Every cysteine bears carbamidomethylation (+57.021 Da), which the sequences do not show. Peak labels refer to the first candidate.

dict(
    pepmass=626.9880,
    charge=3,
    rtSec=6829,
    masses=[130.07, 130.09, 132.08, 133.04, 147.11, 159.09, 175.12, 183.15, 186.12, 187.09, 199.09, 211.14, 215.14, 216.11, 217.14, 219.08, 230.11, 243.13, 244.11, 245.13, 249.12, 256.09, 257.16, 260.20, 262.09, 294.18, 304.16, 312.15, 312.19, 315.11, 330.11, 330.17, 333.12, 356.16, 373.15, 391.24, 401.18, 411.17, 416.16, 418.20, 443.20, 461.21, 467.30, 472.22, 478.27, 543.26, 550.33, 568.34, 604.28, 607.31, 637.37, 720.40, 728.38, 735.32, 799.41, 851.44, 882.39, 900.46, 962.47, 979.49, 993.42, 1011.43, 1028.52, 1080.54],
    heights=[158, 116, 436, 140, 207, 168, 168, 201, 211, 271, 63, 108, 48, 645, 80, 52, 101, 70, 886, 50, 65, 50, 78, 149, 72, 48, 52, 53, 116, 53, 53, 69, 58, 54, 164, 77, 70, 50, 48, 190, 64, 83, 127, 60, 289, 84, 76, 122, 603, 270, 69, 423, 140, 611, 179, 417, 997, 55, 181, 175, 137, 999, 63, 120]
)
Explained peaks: 147.11 is y1, 260.20 is y2, 391.24 is y3, 478.27 is y4, 607.31 is y5, 304.16 is y5^2+, 720.40 is y6, 851.44 is y7, 979.49 is y8, 1080.54 is y9, 257.16 is b3, 467.30 is b5, 568.34 is b6, 728.38 is b7, 799.41 is b8, 900.46 is b9, 1028.52 is b10, 130.09 is y1-NH3, 962.47 is y8-NH3, 550.33 is b6-H2O, 294.18 is int PIT-H2O, 312.15 is int LES-H2O, 312.19 is int PIT, 315.11 is int TCA-H2O, 330.17 is int LES, 333.12 is int TCA, 461.21 is int MLES, 472.22 is int PITC, 543.26 is int PITCA, 133.04 is immonium C(cam)
Putative peptide: AGKPITCATQMLESMIK, probability 0.99
PTMs: only the fixed ones | Elemental formula: C79H139N21O25S3 | Calculated monoisotopic mass: 1877.9413 Da | Error: +0.5 ppm | Bond coverage: 13 of 16 | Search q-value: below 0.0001
Further peaks fit a co-eluting peptide: GWEFMWNER [z=2] - 175.12 is y1, 244.11 is b2, 373.15 is b3, 418.20 is y3, 604.28 is y4, 735.32 is y5, 882.39 is y6, 1011.43 is y7

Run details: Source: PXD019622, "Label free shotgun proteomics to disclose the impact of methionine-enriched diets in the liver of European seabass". Material from Dicentrarchus labrax was analysed. Sample details: material: liver; time: 85 days of feeding. Digest: trypsin. For these measurements the instrument was Q Exactive.